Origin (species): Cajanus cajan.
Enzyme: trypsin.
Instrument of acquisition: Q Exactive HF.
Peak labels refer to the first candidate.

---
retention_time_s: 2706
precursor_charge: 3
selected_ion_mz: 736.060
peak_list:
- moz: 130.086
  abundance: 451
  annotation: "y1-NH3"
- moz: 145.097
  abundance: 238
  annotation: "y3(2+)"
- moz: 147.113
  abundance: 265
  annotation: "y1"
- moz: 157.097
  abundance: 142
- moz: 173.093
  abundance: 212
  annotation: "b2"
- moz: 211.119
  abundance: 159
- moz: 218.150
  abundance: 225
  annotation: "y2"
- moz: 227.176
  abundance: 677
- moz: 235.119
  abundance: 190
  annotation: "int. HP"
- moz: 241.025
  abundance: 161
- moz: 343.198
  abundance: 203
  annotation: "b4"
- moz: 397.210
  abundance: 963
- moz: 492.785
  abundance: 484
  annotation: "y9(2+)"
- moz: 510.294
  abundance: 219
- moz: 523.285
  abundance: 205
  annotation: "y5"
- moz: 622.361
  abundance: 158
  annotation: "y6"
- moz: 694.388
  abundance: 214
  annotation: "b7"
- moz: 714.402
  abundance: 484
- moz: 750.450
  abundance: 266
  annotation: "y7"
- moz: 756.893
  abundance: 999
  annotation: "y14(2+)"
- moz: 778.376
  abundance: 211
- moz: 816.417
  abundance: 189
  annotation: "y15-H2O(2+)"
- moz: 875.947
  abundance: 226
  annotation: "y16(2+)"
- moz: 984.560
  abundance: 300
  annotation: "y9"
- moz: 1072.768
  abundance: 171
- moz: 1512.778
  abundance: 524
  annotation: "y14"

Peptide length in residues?
Length: 21 residues.

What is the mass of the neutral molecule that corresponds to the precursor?
2205.158 Da, from (m/z − 1.00728) × 3.

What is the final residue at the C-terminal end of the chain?
K, that is, lysine.

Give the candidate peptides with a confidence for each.
ATLGLTHPSNTEPHKVSFAAK - 99%

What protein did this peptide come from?
Leucine aminopeptidase 1 (KK1_031097, A0A151RXM3), residues 57 to 77.